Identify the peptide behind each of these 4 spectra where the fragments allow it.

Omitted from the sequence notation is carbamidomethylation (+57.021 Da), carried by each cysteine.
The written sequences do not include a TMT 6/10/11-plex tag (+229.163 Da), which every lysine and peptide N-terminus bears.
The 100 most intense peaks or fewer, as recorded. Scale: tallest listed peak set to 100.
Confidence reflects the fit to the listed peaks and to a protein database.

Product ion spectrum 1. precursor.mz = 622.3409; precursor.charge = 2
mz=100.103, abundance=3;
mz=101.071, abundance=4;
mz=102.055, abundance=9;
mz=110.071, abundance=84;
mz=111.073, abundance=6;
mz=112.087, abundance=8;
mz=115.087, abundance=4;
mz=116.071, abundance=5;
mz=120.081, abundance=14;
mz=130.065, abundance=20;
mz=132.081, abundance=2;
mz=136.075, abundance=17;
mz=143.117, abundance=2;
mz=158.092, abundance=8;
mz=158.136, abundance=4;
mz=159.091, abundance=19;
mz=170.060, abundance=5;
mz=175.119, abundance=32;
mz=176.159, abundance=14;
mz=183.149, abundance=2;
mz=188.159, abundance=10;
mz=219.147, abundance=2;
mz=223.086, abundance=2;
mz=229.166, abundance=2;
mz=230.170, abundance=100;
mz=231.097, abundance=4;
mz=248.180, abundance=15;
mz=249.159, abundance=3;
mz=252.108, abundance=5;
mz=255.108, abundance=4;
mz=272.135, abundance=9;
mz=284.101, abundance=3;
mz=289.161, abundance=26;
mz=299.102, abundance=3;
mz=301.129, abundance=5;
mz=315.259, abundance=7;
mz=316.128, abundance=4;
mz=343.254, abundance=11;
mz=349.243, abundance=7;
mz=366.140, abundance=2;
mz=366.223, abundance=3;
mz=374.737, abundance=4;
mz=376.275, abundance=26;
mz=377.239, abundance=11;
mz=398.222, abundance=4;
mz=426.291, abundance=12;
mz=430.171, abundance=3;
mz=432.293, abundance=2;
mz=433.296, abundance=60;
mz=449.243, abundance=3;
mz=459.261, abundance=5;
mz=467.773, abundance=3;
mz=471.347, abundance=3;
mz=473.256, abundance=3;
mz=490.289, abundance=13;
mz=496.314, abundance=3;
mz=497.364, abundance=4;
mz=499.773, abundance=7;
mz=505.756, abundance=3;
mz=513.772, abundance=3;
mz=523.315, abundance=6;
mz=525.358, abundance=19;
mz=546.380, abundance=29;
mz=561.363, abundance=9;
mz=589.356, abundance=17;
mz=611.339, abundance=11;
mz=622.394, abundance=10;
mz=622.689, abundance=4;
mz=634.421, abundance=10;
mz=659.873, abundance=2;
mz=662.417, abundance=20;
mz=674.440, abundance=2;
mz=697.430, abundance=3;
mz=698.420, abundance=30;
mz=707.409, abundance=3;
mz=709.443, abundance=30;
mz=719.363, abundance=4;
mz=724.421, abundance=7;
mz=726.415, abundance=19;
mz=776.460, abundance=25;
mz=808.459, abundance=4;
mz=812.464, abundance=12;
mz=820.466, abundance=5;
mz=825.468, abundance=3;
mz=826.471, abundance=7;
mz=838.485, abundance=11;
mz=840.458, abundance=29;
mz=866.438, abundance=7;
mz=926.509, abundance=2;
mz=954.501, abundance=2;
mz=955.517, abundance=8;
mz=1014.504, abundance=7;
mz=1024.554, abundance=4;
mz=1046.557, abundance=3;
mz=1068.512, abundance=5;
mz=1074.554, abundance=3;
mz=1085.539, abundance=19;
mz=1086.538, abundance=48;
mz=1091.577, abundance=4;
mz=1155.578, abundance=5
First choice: FFSLTENR selected as M+1 (prob. 90%)
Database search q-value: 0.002
Protein: HHIP-like protein 1 (NEMVEDRAFT_v1g83517, A7RJ26)
Order taken from the database: none
Fragment ions:
* 102.055 = immonium E
* 112.087 = immonium R-NH3
* 120.081 = immonium F
* 158.092 = y1-NH3
* 175.119 = y1
* 230.170 = intact tag
* 272.135 = y2-NH3
* 289.161 = y2
* 349.243 = a1
* 377.239 = b1
* 496.314 = a2
* 611.339 = b3
* 719.363 = y6
* 724.421 = b4
* 825.468 = b5
* 826.471 = b5 M+1
* 866.438 = y7
* 954.501 = b6

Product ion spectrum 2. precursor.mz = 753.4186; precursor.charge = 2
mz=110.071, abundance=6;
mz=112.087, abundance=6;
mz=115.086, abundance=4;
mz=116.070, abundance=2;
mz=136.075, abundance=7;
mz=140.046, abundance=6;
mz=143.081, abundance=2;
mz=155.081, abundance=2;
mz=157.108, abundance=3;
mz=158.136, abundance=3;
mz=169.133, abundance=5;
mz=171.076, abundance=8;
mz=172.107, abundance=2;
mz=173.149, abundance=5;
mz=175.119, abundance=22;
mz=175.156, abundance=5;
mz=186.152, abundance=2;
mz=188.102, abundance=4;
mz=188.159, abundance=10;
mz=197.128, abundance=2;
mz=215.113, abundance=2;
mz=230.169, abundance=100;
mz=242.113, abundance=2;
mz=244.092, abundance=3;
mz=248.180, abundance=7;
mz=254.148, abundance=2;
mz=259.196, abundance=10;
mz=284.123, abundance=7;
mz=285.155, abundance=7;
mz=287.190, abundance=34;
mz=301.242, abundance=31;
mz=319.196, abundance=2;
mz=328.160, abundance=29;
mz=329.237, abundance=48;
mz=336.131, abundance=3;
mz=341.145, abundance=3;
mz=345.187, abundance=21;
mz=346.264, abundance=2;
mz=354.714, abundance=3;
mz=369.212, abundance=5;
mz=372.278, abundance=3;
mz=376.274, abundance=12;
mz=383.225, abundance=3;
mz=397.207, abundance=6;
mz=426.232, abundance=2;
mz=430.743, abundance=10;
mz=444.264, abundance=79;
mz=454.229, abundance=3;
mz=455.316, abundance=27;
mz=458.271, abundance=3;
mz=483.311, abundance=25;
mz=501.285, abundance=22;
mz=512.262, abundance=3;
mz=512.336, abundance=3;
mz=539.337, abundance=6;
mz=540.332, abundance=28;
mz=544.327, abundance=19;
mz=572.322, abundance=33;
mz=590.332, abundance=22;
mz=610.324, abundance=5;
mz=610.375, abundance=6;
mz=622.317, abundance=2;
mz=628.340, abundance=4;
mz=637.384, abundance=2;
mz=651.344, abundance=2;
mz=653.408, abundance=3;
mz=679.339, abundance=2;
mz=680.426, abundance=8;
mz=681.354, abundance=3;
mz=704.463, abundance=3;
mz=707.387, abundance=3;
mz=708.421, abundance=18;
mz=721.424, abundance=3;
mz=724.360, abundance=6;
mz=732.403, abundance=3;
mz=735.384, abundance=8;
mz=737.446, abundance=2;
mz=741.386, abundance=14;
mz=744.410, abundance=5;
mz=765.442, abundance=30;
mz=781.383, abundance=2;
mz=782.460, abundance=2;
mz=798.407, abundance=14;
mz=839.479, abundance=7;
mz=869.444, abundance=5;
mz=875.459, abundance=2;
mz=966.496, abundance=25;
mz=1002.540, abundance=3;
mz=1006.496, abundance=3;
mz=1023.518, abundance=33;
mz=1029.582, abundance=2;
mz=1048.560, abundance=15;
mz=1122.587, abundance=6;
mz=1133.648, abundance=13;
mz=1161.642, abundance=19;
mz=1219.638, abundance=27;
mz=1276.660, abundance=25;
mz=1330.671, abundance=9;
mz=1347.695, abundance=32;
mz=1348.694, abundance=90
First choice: GPVGPAGP(ox)P(ox)GLP(ox)GR (prob. 75%) / other (prob. 25%)
Fragment ions:
* 112.087 = immonium R-NH3
* 157.108 = y1-H2O
* 175.119 = y1
* 215.113 = y2-NH3
* 230.169 = intact tag
* 242.113 = int. AGP(ox)
* 254.148 = int. PVG
* 259.196 = a1
* 284.123 = int. GP(ox)P(ox)
* 287.190 = b1
* 328.160 = y3-NH3
* 341.145 = int. GP(ox)P(ox)G
* 345.187 = y3
* 397.207 = int. P(ox)P(ox)GL
* 454.229 = int. P(ox)GLP(ox)G
* 455.316 = a3
* 458.271 = y4
* 483.311 = b3
* 512.262 = y11++
* 512.336 = a4
* 540.332 = b4
* 610.324 = y13++
* 628.340 = y6
* 637.384 = b5
* 680.426 = a6
* 708.421 = b6
* 724.360 = y7-NH3
* 737.446 = a7
* 741.386 = y7
* 744.410 = prec-H2O++
* 765.442 = b7
* 781.383 = y8-NH3
* 798.407 = y8
* 869.444 = y9
* 966.496 = y10
* 1006.496 = y11-NH3
* 1023.518 = y11
* 1048.560 = b10
* 1122.587 = y12
* 1133.648 = a11
* 1161.642 = b11
* 1219.638 = y13

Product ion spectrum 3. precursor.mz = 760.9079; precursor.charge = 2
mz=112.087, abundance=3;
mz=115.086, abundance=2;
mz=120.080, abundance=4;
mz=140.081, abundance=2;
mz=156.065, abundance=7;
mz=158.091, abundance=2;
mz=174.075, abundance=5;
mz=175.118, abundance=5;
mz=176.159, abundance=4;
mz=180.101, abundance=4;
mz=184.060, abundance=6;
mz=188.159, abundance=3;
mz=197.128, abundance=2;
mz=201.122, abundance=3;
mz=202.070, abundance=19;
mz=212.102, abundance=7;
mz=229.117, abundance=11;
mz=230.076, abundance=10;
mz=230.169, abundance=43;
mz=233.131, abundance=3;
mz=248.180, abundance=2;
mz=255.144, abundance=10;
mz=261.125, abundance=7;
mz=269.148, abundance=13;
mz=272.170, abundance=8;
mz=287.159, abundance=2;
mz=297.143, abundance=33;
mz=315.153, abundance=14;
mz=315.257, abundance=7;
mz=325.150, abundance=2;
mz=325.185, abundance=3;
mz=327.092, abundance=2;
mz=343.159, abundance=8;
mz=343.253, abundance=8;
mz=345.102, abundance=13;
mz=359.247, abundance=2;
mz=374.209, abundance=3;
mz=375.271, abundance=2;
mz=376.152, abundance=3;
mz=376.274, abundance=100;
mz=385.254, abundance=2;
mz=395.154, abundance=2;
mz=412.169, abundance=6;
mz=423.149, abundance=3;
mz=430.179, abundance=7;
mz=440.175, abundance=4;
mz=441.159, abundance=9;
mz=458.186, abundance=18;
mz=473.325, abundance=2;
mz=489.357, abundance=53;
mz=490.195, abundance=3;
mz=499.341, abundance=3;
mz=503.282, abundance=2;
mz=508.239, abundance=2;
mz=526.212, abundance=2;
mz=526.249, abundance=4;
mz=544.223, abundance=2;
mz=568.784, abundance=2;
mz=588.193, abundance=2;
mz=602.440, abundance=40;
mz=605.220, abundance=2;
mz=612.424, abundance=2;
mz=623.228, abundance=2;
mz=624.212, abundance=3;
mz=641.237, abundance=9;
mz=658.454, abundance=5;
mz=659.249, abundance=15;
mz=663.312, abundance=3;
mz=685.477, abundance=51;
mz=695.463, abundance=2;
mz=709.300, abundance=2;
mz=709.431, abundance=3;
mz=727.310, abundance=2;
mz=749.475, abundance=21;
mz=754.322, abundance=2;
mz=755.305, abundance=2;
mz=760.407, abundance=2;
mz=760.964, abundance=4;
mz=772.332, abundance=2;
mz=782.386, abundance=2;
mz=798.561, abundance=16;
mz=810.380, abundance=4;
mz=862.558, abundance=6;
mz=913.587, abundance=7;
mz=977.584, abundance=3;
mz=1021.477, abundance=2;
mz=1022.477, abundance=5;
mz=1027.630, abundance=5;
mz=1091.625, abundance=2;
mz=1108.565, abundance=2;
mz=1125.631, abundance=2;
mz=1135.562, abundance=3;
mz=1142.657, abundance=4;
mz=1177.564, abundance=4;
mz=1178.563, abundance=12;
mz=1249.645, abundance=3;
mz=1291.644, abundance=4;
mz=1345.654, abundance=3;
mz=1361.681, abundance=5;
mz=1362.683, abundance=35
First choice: ICCFPNILPR selected as M+2 (prob. 85%) / other (prob. 15%)
Order taken from the database: P5-N6
Fragment ions:
* 112.087 = immonium R-NH3
* 120.080 = immonium F
* 158.091 = y1-NH3
* 175.118 = y1
* 230.169 = intact tag
* 255.144 = y2-NH3
* 272.170 = y2
* 315.257 = a1
* 343.253 = b1
* 385.254 = y3
* 503.282 = b2
* 663.312 = b3
* 709.431 = y6
* 782.386 = a4
* 810.380 = b4
* 1021.477 = b6
* 1022.477 = b6 M+1

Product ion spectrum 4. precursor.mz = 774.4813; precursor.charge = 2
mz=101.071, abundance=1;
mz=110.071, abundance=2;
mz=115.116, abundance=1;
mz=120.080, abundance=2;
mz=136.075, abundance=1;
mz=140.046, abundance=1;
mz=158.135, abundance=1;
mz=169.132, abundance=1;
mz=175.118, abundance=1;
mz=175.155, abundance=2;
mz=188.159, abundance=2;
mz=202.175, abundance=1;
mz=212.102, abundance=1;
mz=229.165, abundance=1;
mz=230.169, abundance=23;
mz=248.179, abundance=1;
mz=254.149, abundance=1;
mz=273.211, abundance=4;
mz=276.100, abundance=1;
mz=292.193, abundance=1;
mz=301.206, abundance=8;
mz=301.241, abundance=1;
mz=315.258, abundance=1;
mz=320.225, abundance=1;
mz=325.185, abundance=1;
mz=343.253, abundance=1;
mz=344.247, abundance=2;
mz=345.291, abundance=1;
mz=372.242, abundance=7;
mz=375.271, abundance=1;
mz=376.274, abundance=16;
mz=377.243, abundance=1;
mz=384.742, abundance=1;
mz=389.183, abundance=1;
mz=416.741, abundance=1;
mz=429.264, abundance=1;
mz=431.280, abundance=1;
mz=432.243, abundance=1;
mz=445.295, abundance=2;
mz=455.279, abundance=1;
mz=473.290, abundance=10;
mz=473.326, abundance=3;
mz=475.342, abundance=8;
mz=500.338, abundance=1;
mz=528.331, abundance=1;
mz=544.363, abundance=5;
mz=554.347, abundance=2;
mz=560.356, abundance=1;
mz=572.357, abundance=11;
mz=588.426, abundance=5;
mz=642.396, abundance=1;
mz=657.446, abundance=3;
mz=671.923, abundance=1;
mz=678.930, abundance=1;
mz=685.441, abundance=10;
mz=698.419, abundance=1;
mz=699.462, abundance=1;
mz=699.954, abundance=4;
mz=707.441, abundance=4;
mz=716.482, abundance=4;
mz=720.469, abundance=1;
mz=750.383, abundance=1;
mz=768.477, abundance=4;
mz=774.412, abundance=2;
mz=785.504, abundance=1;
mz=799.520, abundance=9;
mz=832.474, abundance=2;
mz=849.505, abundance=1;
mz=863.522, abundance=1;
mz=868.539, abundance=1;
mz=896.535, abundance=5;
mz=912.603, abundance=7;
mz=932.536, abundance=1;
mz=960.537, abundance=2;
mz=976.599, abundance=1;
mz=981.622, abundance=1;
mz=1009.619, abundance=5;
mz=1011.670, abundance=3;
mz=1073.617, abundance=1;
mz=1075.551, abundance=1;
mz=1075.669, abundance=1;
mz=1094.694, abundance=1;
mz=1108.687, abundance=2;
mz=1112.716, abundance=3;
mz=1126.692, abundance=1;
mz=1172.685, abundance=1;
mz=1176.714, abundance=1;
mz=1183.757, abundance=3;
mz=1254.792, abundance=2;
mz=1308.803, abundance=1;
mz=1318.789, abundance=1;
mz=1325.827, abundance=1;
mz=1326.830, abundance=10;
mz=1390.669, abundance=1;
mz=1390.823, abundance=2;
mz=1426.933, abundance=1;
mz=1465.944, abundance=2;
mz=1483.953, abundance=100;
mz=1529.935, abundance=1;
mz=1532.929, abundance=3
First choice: AATVLM(ox)QIVK (prob. 99%)
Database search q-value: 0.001
Protein: Uncharacterized protein (NEMVEDRAFT_v1g244012, A7SAP7)
Order taken from the database: none
Fragment ions:
* 101.071 = immonium Q
* 230.169 = intact tag
* 273.211 = a1
* 301.206 = b1
* 344.247 = a2
* 372.242 = b2
* 376.274 = y1
* 389.183 = int. LM(ox)Q
* 445.295 = a3
* 455.279 = b3-H2O
* 473.290 = b3
* 475.342 = y2
* 544.363 = a4
* 554.347 = b4-H2O
* 572.357 = b4
* 588.426 = y3
* 657.446 = a5
* 685.441 = b5
* 699.462 = y4-NH3
* 716.482 = y4
* 768.477 = b6-CH4SO
* 799.520 = y5-CH4SO
* 832.474 = b6
* 863.522 = y5
* 896.535 = b7-CH4SO
* 912.603 = y6-CH4SO
* 932.536 = a7
* 960.537 = b7
* 976.599 = y6
* 1009.619 = b8-CH4SO
* 1011.670 = y7-CH4SO
* 1073.617 = b8
* 1075.669 = y7
* 1108.687 = b9-CH4SO
* 1112.716 = y8-CH4SO
* 1172.685 = b9
* 1176.714 = y8
* 1183.757 = y9-CH4SO

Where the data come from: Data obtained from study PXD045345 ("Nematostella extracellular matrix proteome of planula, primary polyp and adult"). Sample source (organism): Nematostella vectensis. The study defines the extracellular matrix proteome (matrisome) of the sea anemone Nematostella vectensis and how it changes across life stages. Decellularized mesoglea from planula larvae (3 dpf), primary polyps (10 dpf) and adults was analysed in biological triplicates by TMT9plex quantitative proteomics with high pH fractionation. The enzyme used for digestion was trypsin. The experiment used Q Exactive as its mass spectrometer.